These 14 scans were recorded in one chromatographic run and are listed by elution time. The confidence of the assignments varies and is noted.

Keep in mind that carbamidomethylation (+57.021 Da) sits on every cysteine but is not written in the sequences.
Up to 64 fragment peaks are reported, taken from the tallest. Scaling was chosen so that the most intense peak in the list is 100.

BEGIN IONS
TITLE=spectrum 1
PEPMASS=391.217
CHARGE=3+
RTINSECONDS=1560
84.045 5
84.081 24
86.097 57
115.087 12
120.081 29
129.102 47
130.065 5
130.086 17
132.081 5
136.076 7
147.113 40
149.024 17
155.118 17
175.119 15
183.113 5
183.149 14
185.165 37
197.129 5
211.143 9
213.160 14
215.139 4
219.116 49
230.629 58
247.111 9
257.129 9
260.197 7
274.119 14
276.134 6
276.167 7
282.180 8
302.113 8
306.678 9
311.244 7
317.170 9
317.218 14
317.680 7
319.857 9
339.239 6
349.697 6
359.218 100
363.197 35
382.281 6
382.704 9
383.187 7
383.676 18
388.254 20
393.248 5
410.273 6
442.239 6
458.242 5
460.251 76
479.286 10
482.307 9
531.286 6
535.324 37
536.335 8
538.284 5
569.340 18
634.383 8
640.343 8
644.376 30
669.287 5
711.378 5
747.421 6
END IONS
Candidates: {"DWKPLAPSTR via the M+1 peak": "99%"}
Modified residues: none
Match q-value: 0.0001
Order not fixed by the main ion series: D1-W2, K3-P4
Peak identities: 460.251: y_4, 230.629: y_4^2, 86.097: imm. L/I, 363.197: y_3, 644.376: y_6, 84.081: imm. K-NH3, 175.119: y_1, 274.119: a_2, 640.343: b_5, 302.113: b_2, 282.180: int. PLA, 276.167: y_2, 339.239: int. KPL, 442.239: y_4-H2O, 410.273: int. KPLA, 531.286: y_5, 711.378: b_6

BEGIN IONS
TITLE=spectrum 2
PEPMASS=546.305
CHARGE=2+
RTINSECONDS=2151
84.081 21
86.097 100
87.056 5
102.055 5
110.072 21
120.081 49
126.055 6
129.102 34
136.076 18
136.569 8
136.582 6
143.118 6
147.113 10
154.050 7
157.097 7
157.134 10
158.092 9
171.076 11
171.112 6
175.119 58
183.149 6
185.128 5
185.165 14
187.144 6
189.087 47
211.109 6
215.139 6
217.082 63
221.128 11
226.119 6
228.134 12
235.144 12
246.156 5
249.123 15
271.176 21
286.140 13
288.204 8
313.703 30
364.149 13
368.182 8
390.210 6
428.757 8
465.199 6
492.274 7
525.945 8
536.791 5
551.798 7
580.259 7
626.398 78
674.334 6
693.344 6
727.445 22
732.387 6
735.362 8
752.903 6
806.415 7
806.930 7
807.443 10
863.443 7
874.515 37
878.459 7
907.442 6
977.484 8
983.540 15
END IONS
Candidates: {"SEFTPQIIR via the M+1 peak": "90%"}
Modified residues: none
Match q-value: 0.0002
Order not fixed by the main ion series: S1-E2, P5-I7
Peak identities: 86.097: imm. L/I, 626.398: y_5, 217.082: b_2, 175.119: y_1, 120.081: imm. F, 189.087: a_2, 874.515: y_7, 313.703: y_5^2, 727.445: y_6, 271.176: y_2-NH3, 249.123: int. FT, 364.149: b_3, 221.128: int. FT-CO, 158.092: y_1-NH3, 428.757: y_7-H2O^2, 288.204: y_2, 465.199: b_4, 226.119: int. PQ, 102.055: imm. E, 536.791: p-H2O^2

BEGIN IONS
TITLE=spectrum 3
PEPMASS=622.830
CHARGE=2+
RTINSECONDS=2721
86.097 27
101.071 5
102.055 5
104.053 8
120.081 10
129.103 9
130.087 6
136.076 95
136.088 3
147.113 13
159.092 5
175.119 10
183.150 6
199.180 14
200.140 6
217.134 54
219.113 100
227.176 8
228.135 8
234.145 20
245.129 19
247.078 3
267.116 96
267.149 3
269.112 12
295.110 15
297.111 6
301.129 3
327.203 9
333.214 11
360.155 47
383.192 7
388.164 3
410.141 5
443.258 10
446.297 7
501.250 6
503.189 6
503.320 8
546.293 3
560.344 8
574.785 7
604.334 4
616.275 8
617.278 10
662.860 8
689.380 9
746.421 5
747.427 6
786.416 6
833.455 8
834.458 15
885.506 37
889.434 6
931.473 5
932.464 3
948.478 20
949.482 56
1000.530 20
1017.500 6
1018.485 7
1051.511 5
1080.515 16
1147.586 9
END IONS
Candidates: {"PFDPVADAATLK": "99%"}
Modified residues: none
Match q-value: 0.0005
Peptide ends: one end was not made by the enzyme
Order not fixed by the main ion series: P1-F2, P4-V5, A6-D7, A8-L11
Peak identities: 217.134: a_2, 360.155: b_3, 885.506: y_9, 86.097: imm. L/I, 1000.530: y_10, 245.129: b_2, 147.113: y_1, 120.081: imm. F, 443.258: y_9^2, 129.103: y_1-H2O, 689.380: y_7, 503.320: y_5, 383.192: int. DPVA, 130.087: y_1-NH3

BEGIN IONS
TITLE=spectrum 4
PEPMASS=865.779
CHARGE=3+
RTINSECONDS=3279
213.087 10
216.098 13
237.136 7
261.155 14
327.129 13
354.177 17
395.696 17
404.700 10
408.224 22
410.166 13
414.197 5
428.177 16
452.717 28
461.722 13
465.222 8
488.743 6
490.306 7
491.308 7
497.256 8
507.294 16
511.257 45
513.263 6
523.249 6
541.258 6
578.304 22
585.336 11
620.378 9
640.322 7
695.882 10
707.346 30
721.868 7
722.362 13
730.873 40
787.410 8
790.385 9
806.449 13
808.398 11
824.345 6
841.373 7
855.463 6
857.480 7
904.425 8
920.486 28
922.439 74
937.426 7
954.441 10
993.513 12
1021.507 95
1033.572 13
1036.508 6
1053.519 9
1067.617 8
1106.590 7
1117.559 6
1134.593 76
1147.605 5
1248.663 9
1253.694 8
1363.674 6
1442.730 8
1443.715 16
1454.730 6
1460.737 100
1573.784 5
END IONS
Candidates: {"HVGGNIETNVIPDNTINGEIVFNK via the M+1 peak": "99%"}
Modified residues: none
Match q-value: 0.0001
Order not fixed by the main ion series: H1-V2, G3-N5, N14-T15, G18-E19, N23-K24
Peak identities: 1021.507: b_10, 1134.593: b_11, 922.439: b_9, 511.257: b_10^2, 707.346: b_7, 452.717: b_9-H2O^2, 920.486: y_8, 408.224: y_3, 578.304: b_6, 395.696: b_8-H2O^2, 354.177: b_7^2, 507.294: y_4, 428.177: int. PDNT, 261.155: y_2, 327.129: int. PDN, 722.362: y_13-NH3^2, 216.098: int. TN, 461.722: b_9^2, 806.449: y_7, 1033.572: y_9, 993.513: a_10, 808.398: b_8, 213.087: int. PD, 404.700: b_8^2, 620.378: y_5, 790.385: b_8-H2O, 1248.663: y_11, 465.222: b_5, 904.425: b_9-H2O, 787.410: y_14^2, 237.136: b_2, 1106.590: a_11, 1363.674: y_12, 1117.559: b_11-NH3, 414.197: int. GNIE

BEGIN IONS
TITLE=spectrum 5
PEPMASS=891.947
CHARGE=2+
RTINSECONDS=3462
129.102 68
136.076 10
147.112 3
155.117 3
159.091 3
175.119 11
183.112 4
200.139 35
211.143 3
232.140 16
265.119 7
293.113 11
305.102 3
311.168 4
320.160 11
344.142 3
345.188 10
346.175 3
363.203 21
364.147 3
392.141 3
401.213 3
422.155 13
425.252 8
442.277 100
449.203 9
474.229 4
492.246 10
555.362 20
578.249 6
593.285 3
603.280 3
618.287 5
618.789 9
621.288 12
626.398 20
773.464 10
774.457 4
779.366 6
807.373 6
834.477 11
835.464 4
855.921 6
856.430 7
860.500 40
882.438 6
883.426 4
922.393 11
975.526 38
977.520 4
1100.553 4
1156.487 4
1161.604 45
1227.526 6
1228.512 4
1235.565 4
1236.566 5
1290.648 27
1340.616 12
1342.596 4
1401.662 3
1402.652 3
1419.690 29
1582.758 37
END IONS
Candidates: {"AKYEEWDSFALPIGR via the M+1 peak": "99%"}
Modified residues: none
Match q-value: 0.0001
Order not fixed by the main ion series: P12-I13
Peak identities: 442.277: y_4, 1161.604: y_10, 860.500: y_8, 975.526: y_9, 1582.758: y_13, 200.139: b_2, 1419.690: y_12, 1290.648: y_11, 363.203: b_3, 555.362: y_5, 626.398: y_6, 232.140: y_2, 422.155: int. YEE, 621.288: b_5, 1340.616: b_11, 293.113: int. YE, 175.119: y_1, 922.393: b_7, 345.188: b_3-H2O, 773.464: y_7, 492.246: b_4, 136.076: imm. Y, 425.252: y_4-NH3, 856.430: y_14^2 iso1, 265.119: int. YE-CO, 807.373: b_6, 1227.526: b_10, 855.921: y_14^2, 882.438: p-H2O^2, 183.112: b_2-NH3, 1156.487: b_9, 159.091: imm. W, 1402.652: y_12-NH3, 346.175: b_3-NH3, 603.280: b_5-H2O, 211.143: int. LP

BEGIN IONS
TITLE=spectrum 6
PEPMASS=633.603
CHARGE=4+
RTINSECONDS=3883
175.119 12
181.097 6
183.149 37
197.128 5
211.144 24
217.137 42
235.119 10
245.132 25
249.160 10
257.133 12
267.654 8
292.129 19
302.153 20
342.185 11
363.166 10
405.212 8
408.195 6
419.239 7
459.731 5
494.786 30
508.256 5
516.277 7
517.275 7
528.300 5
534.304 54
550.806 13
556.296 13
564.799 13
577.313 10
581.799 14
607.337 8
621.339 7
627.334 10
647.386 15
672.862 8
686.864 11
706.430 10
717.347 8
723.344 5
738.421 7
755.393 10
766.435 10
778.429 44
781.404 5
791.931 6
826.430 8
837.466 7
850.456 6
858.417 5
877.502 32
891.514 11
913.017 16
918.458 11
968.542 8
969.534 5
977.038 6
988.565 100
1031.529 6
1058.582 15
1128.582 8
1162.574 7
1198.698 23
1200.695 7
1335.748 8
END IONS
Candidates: {"AVMLYQAPHLAHPLPIMLPVYR via the M+1 peak": "99%"}
Modified residues: none
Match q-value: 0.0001
Order not fixed by the main ion series: A1-M3, P8-A11, P13-L14, P19-Y21
Peak identities: 988.565: y_8, 534.304: y_4, 778.429: y_6, 217.137: int. ML-CO, 183.149: int. PL-CO, 877.502: y_15^2, 494.786: y_8^2, 245.132: int. ML, 211.144: int. PL, 1198.698: y_10, 302.153: b_3, 292.129: int. YQ, 913.017: y_16^2, 647.386: y_5, 1058.582: y_18^2, 556.296: int. PHLAH, 175.119: y_1, 891.514: y_7, 342.185: int. PIM, 363.166: int. YQA, 235.119: int. PH, 267.654: y_4^2, 968.542: y_17-NH3^2, 1335.748: y_11, 405.212: int. LYQ, 517.275: y_4-NH3, 419.239: y_3-H2O, 977.038: y_17^2, 408.195: int. MLY, 197.128: int. PV

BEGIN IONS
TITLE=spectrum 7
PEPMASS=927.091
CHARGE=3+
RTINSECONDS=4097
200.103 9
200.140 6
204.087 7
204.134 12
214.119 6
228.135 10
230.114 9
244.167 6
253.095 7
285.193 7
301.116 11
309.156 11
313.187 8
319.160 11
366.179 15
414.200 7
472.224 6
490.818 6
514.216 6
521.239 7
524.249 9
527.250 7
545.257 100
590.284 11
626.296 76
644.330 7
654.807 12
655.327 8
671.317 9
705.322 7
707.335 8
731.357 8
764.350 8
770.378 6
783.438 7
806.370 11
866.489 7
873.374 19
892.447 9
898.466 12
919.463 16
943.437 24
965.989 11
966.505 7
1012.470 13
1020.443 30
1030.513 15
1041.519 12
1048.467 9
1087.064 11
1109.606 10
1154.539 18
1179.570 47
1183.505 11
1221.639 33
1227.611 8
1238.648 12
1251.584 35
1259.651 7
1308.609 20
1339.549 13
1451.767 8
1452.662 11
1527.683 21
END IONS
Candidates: {"DHLSAFSDFYSSLGPPNPDSVPEDGK via the M+1 peak": "99%"}
Modified residues: none
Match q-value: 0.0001
Order not fixed by the main ion series: D1-H2, S4-A5, S7-D8, S11-L13, P16-N17, P18-D19, P22-E23, G25-K26
Peak identities: 545.257: y_5, 626.296: y_12^2, 1251.584: y_12, 1020.443: b_9, 943.437: y_9, 1527.683: b_14, 1308.609: y_13, 873.374: b_8, 1154.539: y_11, 366.179: b_3, 1339.549: b_12-H2O, 654.807: y_13^2, 204.134: y_2, 1452.662: b_13-H2O, 319.160: y_3, 1183.505: b_10, 309.156: int. PPN, 524.249: b_5, 671.317: b_6, 764.350: b_14^2, 731.357: y_7, 253.095: b_2, 521.239: int. PPNPD, 644.330: y_6, 527.250: y_5-H2O, 472.224: y_9^2

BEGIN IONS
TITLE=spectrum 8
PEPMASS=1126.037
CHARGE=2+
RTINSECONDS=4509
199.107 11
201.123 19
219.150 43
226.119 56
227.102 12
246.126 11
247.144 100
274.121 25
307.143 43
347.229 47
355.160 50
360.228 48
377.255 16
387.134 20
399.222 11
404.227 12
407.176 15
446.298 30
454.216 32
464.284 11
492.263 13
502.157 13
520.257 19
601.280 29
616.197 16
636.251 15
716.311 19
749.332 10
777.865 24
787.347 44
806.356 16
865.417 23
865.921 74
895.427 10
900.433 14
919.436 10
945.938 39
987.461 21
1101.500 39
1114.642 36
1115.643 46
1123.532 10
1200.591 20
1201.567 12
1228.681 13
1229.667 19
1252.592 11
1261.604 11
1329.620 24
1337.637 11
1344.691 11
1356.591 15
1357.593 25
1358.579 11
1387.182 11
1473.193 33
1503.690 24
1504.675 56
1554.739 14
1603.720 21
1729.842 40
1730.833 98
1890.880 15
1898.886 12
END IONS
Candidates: {"FVLCPECDN(deam)PETDLIVSLK via the M+1 peak": "85%"}
Modified residues: deamidation on N9
Order not fixed by the main ion series: F1-V2, P5-C7, P10-I15, S17-K19
Peak identities: 247.144: b_2, 1730.833: y_15, 865.921: y_15^2, 360.228: b_3, 347.229: y_3, 1115.643: y_10 iso1, 219.150: a_2, 945.938: y_16^2, 1114.642: y_10, 446.298: y_4, 387.134: int. CPE, 1229.667: y_11, 520.257: b_4, 1890.880: y_16, 492.263: a_4, 1344.691: y_12

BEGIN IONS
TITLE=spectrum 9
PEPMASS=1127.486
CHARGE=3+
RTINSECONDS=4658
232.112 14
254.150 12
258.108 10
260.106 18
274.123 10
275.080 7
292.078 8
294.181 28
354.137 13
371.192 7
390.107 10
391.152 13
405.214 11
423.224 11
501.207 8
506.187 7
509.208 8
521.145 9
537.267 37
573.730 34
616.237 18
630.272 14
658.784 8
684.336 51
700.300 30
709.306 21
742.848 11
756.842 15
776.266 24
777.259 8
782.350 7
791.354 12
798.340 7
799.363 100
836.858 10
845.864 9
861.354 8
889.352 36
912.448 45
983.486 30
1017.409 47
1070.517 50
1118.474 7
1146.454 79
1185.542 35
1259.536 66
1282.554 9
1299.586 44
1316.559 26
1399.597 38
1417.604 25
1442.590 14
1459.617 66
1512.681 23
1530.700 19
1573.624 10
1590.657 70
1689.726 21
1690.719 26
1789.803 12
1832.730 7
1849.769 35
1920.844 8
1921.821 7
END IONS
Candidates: {"SHEFDCLQELGTICVMCNDSAIDFNEFK via the M+1 peak": "99%"}
Modified residues: only the fixed ones
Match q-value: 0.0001
Order not fixed by the main ion series: S1-E3, F27-K28
Peak identities: 799.363: y_6, 1146.454: b_9, 1590.657: y_13, 1259.536: b_10, 1459.617: y_12, 684.336: y_5, 1070.517: y_9, 1017.409: b_8, 912.448: y_7, 1299.586: y_11, 1399.597: b_12-H2O, 537.267: y_4, 889.352: b_7, 1185.542: y_10, 1849.769: y_15, 573.730: b_9^2, 983.486: y_8, 700.300: b_12-H2O^2, 294.181: y_2, 1316.559: b_11, 1690.719: b_14, 1417.604: b_12, 776.266: b_6, 1512.681: b_13-H2O, 709.306: b_12^2, 1689.726: y_14, 1530.700: b_13, 260.106: int. CV, 616.237: b_5, 756.842: b_13-H2O^2, 1442.590: y_12-NH3, 630.272: b_10^2, 232.112: int. CV-CO, 354.137: b_3, 1789.803: b_15, 423.224: y_3, 405.214: y_3-H2O, 836.858: b_14-H2O^2, 1573.624: y_13-NH3, 258.108: int. QE, 390.107: int. CND, 274.123: int. CL, 1282.554: y_11-NH3, 521.145: int. MCND, 845.864: b_14^2, 509.208: b_8^2, 292.078: int. MC, 861.354: a_7, 501.207: b_4, 658.784: b_11^2, 1920.844: b_16, 1832.730: y_15-NH3, 371.192: int. LQE, 275.080: int. CN, 506.187: int. DFNE

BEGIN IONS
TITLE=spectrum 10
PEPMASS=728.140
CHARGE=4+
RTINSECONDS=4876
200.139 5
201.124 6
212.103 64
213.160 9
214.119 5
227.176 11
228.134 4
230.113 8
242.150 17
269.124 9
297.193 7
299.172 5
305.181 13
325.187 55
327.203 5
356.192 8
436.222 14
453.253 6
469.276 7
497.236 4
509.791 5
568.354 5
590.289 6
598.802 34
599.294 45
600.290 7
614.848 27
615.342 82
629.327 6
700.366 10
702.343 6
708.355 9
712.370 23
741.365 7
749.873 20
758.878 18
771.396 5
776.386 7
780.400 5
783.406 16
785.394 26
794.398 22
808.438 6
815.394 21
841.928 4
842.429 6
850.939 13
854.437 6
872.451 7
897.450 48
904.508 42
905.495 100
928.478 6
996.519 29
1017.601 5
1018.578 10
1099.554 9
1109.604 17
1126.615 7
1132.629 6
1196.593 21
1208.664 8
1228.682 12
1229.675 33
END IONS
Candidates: {"IQNLVDKDSLSSDTALVLVNALYMSAK via the M+1 peak": "99%"}
Modified residues: none
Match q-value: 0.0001
Order not fixed by the main ion series: I1-Q2, V5-L10, S11-D13, L22-Y23, S25-K27
Peak identities: 897.450: y_8, 996.519: y_9, 785.394: b_15-H2O^2, 712.370: y_6, 794.398: b_15^2, 749.873: b_14-H2O^2, 758.878: b_14^2, 1109.604: y_10, 242.150: b_2, 783.406: y_7, 436.222: y_4, 305.181: y_3, 850.939: b_16^2, 213.160: int. LV, 708.355: b_13^2, 356.192: b_3, 1208.664: y_11, 469.276: b_4, 1126.615: b_10, 201.124: y_2-NH3, 842.429: b_16-NH3^2, 327.203: int. NLV, 299.172: int. NAL, 200.139: y_2-H2O, 214.119: int. VN, 841.928: b_16-H2O^2, 228.134: int. NL

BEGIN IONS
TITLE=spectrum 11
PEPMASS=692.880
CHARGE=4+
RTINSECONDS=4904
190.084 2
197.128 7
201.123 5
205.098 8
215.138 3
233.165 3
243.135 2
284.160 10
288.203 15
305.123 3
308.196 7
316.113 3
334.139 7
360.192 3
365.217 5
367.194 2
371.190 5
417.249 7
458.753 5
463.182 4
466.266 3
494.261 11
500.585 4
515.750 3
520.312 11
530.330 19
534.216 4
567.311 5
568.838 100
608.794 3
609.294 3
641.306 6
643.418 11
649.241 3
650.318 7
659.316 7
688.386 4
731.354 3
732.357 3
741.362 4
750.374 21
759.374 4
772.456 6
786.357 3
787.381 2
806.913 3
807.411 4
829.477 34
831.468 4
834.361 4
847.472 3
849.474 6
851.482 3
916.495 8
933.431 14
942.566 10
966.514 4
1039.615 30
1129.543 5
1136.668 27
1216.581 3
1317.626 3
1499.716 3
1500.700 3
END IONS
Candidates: {"FGEEADGKVPVSTISIPPLGEILELR via the M+2 peak": "99%"}
Modified residues: none
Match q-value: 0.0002
Order not fixed by the main ion series: F1-G2, G7-K8, I14-S15, L25-R26
Peak identities: 568.838: y_10^2, 829.477: y_7, 1039.615: y_9, 1136.668: y_10, 750.374: b_15-H2O^2, 530.330: y_4, 288.203: y_2, 933.431: b_9, 643.418: y_5, 520.312: y_9^2, 494.261: int. PPLGE, 942.566: y_8, 284.160: int. PVS, 205.098: b_2, 197.128: int. VP, 417.249: y_3, 334.139: b_3, 659.316: b_13^2, 308.196: int. IPP, 650.318: b_13-H2O^2, 772.456: y_6, 1129.543: b_11, 201.123: int. IS, 365.217: int. PPLG, 807.411: b_16-NH3^2, 759.374: b_15^2, 534.216: b_5, 463.182: b_4, 834.361: b_8, 316.113: int. GEE, 1499.716: b_15-H2O, 649.241: b_6, 1216.581: b_12, 1317.626: b_13, 215.138: int. TI, 609.294: b_12^2 iso1, 608.794: b_12^2, 1500.700: b_15-NH3, 806.913: b_16-H2O^2, 515.750: b_10^2, 243.135: int. EI

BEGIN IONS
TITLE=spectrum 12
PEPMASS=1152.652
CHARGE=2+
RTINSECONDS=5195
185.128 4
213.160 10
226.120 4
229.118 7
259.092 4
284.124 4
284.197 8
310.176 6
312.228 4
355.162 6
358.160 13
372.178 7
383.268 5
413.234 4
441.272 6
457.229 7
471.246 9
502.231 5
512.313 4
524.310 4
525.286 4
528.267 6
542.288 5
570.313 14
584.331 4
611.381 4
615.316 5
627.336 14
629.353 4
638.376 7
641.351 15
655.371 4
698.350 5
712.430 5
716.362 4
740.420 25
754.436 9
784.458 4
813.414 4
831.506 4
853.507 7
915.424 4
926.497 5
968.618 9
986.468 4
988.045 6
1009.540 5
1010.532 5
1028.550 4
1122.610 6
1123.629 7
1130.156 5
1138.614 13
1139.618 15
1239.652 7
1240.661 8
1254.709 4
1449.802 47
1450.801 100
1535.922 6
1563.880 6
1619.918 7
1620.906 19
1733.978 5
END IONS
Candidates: {"IVVEELGLPITPQEFLTIYK via the M+2 peak": "80%", "IVVEELGLPITPQ(deam)EFLTIYK via the M+1 peak": "15%"}
Peak identities for the first candidate: 1450.801: y_12 iso1, 1449.802: y_12, 740.420: b_7, 1139.618: y_9 iso1, 570.313: b_5, 1138.614: y_9, 358.160: int. VEE, 213.160: b_2, 471.246: int. VEEL, 1240.661: y_10 iso1, 284.197: int. LGL, 1619.918: y_14, 457.229: int. VVEE, 372.178: int. EEL, 1239.652: y_10, 853.507: b_8, 310.176: y_2, 355.162: int. PQE, 441.272: b_4, 615.316: int. PQEFL, 502.231: int. PQEF, 524.310: y_4, 312.228: b_3, 784.458: y_6, 716.362: int. PQEFLT

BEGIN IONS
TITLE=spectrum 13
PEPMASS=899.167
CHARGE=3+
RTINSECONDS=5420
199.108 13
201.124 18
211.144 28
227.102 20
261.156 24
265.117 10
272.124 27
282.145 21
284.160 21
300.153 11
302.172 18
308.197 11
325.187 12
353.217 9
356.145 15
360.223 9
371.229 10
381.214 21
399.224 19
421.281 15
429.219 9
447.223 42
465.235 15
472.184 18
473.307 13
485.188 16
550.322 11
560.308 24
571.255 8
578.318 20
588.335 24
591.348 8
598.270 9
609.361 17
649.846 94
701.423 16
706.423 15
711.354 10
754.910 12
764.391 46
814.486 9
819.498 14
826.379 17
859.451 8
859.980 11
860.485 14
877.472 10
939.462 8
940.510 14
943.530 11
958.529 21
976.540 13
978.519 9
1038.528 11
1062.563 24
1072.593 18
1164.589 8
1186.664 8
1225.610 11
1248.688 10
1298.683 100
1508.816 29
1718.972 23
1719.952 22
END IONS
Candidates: {"SLTYLPTTVPLPIPEEELLDLVNK via the M+1 peak": "99%"}
Modified residues: none
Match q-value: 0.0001
Order not fixed by the main ion series: S1-L2, P6-T8, P10-L11, P12-I13, P14-E15, E17-L18, N23-K24
Peak identities: 1298.683: y_11, 649.846: y_11^2, 447.223: b_4-H2O, 1508.816: y_13, 211.144: int. LP, 261.156: y_2, 588.335: y_5, 560.308: b_5-H2O, 1718.972: y_15, 284.160: b_3-H2O, 958.529: b_9-H2O, 578.318: b_5, 227.102: int. PE, 399.224: int. PTTV, 302.172: b_3, 201.124: b_2, 1072.593: y_9, 609.361: int. PTTVPL, 701.423: y_6, 485.188: int. PEEE, 465.235: b_4, 421.281: int. PLPI, 356.145: int. PEE, 860.485: y_15^2 iso1, 976.540: b_9, 473.307: y_4, 199.108: int. PT, 754.910: y_13^2, 308.197: int. PLP, 550.322: a_5, 943.530: y_8, 859.980: y_15^2, 265.117: int. TY, 877.472: b_8, 711.354: int. PEEELL, 598.270: int. PEEEL, 360.223: y_3, 1186.664: b_11, 859.451: b_8-H2O

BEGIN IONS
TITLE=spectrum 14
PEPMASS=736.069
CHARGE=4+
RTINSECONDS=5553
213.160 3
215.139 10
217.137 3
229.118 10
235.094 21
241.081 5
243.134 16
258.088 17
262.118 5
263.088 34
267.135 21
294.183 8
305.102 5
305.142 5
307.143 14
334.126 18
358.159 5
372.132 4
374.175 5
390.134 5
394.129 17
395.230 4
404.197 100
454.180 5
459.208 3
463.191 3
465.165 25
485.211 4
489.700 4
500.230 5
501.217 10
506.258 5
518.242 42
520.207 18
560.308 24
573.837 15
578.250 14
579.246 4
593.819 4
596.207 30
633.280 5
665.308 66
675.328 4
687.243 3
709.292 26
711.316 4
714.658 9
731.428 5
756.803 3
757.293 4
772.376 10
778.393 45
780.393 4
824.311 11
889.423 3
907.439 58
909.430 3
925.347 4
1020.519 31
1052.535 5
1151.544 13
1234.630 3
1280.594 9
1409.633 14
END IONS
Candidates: {"MMMAMIDTACSSTVEEMLEIFNPCK via the M+2 peak": "99%"}
Modified residues: only the fixed ones
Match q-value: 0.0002
Order not fixed by the main ion series: T8-V14, C24-K25
Peak identities: 404.197: y_3, 665.308: y_5, 907.439: y_7, 778.393: y_6, 518.242: y_4, 263.088: b_2, 1020.519: y_8, 596.207: b_5, 709.292: b_6, 465.165: b_4, 235.094: a_2, 334.126: int. MMA, 394.129: b_3, 243.134: int. LE, 1409.633: y_11, 307.143: y_2, 1151.544: y_9, 824.311: b_7, 501.217: y_4-NH3, 215.139: int. LE-CO, 229.118: int. ID, 1280.594: y_10, 262.118: int. FN, 500.230: y_4-H2O, 374.175: int. EML, 358.159: int. VEE, 390.134: int. EEM, 372.132: int. NPC, 889.423: y_7-H2O, 459.208: int. TVEE

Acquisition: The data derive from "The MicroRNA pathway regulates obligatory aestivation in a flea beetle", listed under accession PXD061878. The sample is from Psylliodes chrysocephalus. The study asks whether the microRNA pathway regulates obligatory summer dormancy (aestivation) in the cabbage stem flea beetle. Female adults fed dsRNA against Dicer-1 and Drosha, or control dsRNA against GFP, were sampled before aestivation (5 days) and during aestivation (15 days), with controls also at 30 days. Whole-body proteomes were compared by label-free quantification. Experimental condition: material: whole body, adult females (pool of 4). enzyme=trypsin. The fragmentation method was HCD, and the measurements were made on Q Exactive.